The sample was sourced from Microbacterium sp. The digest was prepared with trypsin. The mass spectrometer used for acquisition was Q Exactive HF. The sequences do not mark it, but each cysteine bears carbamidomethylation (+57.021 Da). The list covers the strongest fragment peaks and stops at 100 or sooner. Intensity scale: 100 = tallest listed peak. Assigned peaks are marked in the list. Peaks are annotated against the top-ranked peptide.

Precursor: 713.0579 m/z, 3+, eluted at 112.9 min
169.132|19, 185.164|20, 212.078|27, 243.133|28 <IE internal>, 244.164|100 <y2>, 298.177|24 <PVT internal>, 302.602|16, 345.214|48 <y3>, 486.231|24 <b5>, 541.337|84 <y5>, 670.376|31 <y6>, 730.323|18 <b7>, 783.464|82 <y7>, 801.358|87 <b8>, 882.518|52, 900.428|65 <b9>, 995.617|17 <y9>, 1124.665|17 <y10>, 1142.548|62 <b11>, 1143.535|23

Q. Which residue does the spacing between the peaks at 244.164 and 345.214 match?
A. The gap comes to 101.050. The residue that fits is threonine (T), residue mass 101.048.

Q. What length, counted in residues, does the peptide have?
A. A total of 20 residues.

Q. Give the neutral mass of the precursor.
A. The expression (m/z − 1.00728) × 3 evaluates to 2136.152 Da.

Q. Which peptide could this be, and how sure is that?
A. KGDNAPM(ox)AVIELVLEPVTPK
Chance of being right: 99%
Alternatives: nothing close

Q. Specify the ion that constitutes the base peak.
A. For m/z 244.164, the assignment is y2: the last 2 residues (PK), charge 1+.

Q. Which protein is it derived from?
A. Large ribosomal subunit protein bL17 (rplQ, A0A4Y4B5E9, Microbacterium maritypicum), residues 104 to 123.

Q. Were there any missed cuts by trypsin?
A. Missed cleavages: 1; C-terminal to K1.

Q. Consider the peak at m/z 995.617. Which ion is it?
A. The signal at m/z 995.617 is annotated y9: the last 9 residues (LVLEPVTPK), charge 1+.